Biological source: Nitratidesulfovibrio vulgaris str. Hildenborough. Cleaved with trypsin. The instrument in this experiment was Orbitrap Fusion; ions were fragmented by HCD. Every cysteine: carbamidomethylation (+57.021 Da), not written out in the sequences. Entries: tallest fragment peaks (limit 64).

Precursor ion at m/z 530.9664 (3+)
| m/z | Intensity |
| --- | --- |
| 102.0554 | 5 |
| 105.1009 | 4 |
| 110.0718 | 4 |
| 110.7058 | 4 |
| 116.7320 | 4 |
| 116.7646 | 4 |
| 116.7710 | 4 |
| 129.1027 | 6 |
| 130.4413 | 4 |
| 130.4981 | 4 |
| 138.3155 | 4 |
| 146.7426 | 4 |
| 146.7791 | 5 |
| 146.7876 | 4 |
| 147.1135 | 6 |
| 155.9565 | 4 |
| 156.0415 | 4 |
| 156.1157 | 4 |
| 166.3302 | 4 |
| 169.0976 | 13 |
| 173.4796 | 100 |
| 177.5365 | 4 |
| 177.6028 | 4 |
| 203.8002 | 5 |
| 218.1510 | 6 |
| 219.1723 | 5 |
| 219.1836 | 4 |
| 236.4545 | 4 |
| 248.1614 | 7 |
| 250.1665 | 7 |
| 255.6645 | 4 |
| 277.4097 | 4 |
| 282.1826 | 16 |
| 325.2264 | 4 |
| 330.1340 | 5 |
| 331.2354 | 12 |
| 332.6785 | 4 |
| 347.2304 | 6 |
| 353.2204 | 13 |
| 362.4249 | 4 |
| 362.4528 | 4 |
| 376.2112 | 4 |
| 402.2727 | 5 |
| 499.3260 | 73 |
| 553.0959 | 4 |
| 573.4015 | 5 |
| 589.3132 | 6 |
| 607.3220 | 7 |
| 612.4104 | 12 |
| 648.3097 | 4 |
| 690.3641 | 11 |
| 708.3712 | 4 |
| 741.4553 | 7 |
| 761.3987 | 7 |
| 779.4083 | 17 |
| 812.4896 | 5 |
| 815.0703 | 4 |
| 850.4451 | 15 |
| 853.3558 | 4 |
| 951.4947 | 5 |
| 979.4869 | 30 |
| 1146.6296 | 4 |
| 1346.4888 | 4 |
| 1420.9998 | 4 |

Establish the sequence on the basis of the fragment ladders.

Given a precursor m/z of 530.9664 and a charge of 3+, the neutral mass equals 1589.877 Da.

y ions read from the C-terminal end; the starting point is water plus a proton (19.018):
y1 147.1135: +128.0957 = K
y2 218.1510: +71.0375 = A
y3 331.2354: +113.0844 = L/I
y4 402.2727: +71.0373 = A
y5 499.3260: +97.0533 = P
y6 612.4104: +113.0844 = L/I
y7 741.4553: +129.0449 = E
y8 812.4896: +71.0343 = A
Step from the last y ion to MH+: 778.40 = residues not identified by this step

In the b series, reading runs from the N-terminus and begins at a proton (1.007):
b(n) 607.3220: +606.3147 = residues not identified by this step
b(n) 708.3712: +101.0492 = T
b(n) 779.4083: +71.0371 = A
b(n) 850.4451: +71.0368 = A
b(n) 979.4869: +129.0418 = E

From these steps alone: <606.3147>TAAELPALAK. L stands for leucine or isoleucine, which have the same mass.

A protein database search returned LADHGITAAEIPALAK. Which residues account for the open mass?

606.3147 Da is LADHGI, whose residues add up to 606.313.
Its calculated mass is 1589.878 Da, and the precursor gives 1589.877.

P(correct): 0.99
Explained peaks:
| m/z | ion |
|---|---|
| 147.1135 | y1 |
| 218.1510 | y2 |
| 331.2354 | y3 |
| 402.2727 | y4 |
| 499.3260 | y5 |
| 250.1665 | y5++ |
| 612.4104 | y6 |
| 741.4553 | y7 |
| 812.4896 | y8 |
| 607.3220 | b6 |
| 708.3712 | b7 |
| 779.4083 | b8 |
| 850.4451 | b9 |
| 979.4869 | b10 |
| 129.1027 | y1-H2O |
| 589.3132 | b6-H2O |
| 690.3641 | b7-H2O |
| 761.3987 | b8-H2O |
| 951.4947 | a10 |
| 169.0976 | internal-PA |
| 282.1826 | internal-IPA |
| 353.2204 | internal-PALA |
| 102.0554 | imm(E) |
| 110.0718 | imm(H) |